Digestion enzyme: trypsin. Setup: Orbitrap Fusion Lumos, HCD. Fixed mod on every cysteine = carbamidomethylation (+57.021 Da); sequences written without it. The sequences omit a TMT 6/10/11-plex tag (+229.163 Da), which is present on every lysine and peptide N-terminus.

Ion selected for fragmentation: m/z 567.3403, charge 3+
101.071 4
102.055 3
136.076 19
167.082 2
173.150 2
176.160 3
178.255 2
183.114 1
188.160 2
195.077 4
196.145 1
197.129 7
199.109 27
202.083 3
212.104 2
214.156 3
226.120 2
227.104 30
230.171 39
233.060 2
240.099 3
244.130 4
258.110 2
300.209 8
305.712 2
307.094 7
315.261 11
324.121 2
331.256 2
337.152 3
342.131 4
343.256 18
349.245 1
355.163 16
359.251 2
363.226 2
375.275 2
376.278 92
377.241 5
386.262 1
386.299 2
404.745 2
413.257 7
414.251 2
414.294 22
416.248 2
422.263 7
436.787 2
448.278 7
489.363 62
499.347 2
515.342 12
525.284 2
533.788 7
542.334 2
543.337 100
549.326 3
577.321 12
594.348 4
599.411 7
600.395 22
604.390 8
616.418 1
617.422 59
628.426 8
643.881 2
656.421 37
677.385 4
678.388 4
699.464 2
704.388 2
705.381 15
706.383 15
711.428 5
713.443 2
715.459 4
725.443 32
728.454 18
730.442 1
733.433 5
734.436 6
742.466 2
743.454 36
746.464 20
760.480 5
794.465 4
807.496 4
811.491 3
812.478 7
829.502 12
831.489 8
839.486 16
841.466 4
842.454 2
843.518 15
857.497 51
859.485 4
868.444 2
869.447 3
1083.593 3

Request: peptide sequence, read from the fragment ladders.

Precursor: m/z 567.3403; charge: 3+; neutral mass: 1698.999 Da.

From the C-terminus, the y series, with water plus one proton (19.018) as its origin:
y1 376.278: +357.260 = K(+229.16)
y2 489.363: +113.085 = L/I
y3 617.422: +128.059 = Q
y4 746.464: +129.042 = E
y5 843.518: +97.054 = P
Subtract the last y ion from the whole peptide (MH+): 856.49 = an unread stretch

Beginning at a proton (1.007), read the b ions from the N-terminus:
b1 343.256: +342.249 = L/I with the terminal +229.16
b2 414.294: +71.038 = A
b3 543.337: +129.043 = E
b4 656.421: +113.084 = L/I
b5 743.454: +87.033 = S
b6 857.497: +114.043 = N
b8 1083.593: +226.096 = perhaps E + P (order unknown)
Final b -> MH+ less water: 598.40 = an unread stretch

Matched to IAEISNPEQIK, 1698.992 Da calc. These steps cannot tell L from I.

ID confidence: almost certain
Fragment ions: [(376.278, "y1"), (489.363, "y2"), (617.422, "y3"), (746.464, "y4"), (843.518, "y5"), (422.263, "y5^2"), (343.256, "b1"), (414.294, "b2"), (543.337, "b3"), (656.421, "b4"), (743.454, "b5"), (857.497, "b6"), (1083.593, "b8"), (359.251, "y1-NH3"), (599.411, "y3-H2O"), (600.395, "y3-NH3"), (728.454, "y4-H2O"), (413.257, "y5-H2O^2"), (725.443, "b5-H2O"), (839.486, "b6-H2O"), (315.261, "a1"), (386.299, "a2"), (515.342, "a3"), (628.426, "a4"), (715.459, "a5"), (829.502, "a6"), (199.109, "internal PE-CO"), (202.083, "internal SN"), (212.104, "internal NP"), (227.104, "internal PE"), (240.099, "internal EQ-H2O"), (258.110, "internal EQ"), (337.152, "internal PEQ-H2O"), (355.163, "internal PEQ"), (101.071, "immonium Q"), (102.055, "immonium E"), (230.171, "cleaved tag")]